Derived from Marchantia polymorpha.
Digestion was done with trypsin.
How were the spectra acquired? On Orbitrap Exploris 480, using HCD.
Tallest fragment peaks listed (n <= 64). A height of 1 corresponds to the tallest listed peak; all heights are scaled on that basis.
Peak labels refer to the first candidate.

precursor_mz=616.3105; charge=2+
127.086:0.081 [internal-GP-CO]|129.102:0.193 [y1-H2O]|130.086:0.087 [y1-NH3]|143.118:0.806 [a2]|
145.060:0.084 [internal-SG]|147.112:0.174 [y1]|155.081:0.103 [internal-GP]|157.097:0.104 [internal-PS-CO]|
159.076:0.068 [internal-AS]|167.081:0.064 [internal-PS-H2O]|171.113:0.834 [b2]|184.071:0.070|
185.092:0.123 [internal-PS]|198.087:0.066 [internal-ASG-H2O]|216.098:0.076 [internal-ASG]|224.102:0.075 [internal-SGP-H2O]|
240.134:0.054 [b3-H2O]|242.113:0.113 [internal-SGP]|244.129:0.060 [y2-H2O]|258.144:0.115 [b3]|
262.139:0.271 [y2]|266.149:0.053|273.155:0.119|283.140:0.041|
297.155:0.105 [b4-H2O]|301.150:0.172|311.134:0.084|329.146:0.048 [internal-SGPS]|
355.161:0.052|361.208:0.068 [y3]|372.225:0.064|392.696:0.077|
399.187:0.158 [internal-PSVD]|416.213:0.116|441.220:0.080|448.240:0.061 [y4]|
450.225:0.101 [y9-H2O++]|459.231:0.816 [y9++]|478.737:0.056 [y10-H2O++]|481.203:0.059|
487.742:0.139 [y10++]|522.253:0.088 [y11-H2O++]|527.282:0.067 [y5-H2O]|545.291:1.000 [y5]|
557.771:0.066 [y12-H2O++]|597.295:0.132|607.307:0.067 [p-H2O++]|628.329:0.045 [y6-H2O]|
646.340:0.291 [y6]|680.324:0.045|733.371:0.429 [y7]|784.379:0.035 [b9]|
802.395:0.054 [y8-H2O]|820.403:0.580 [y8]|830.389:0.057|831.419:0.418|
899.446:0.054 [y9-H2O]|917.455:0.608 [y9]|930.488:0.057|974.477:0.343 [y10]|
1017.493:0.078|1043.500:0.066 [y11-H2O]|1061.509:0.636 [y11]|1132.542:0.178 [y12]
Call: VASGPSSTPSVDK (confidence 99%)
Modifications: none
Elemental formula: C51H86N14O21
Error: -2.2 ppm
Backbone bonds with an ion: 12 of 12
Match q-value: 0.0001